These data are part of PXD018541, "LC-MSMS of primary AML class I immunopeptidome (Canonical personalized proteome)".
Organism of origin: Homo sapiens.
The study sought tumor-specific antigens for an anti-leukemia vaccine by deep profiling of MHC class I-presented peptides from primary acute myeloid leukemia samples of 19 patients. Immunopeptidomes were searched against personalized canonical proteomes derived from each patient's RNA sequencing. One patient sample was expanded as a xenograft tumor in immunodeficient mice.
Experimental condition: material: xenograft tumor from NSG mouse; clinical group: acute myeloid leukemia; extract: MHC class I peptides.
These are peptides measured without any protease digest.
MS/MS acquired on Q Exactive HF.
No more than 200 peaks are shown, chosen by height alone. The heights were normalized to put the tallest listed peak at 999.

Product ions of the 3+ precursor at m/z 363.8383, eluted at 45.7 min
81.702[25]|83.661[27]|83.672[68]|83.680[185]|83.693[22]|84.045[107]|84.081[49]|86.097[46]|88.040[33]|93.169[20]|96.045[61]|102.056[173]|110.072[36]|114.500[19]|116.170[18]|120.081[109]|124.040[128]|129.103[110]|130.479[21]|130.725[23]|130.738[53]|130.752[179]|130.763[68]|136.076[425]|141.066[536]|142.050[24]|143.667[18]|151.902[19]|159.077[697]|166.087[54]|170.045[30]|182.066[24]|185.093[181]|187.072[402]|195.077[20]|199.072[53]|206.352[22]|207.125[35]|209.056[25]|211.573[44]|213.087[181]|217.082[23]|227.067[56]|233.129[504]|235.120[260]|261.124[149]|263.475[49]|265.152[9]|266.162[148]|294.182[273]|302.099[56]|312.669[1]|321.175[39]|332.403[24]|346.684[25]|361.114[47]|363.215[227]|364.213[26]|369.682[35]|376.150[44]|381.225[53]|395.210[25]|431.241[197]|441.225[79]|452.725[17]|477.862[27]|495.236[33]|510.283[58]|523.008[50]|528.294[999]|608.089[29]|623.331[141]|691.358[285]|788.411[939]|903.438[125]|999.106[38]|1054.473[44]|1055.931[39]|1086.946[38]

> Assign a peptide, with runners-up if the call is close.
GEDPYPHKF - high

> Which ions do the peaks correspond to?
84.05 imm. E-H2O
84.08 imm. K-NH3
88.04 imm. D
102.06 imm. E
110.07 imm. H
120.08 imm. F
136.08 imm. Y
159.08 a2
166.09 y1
185.09 int DP-CO
187.07 b2
207.13 int PH-CO
213.09 int DP
233.13 int PY-CO
235.12 int PH
261.12 int PY
263.48 y6^3
266.16 int HK
294.18 y2
302.10 b3
363.22 int PHK
376.15 int DPY
431.24 y3
495.24 int PYPH
510.28 y4-H2O
528.29 y4
623.33 int PYPHK
691.36 y5
788.41 y6
903.44 y7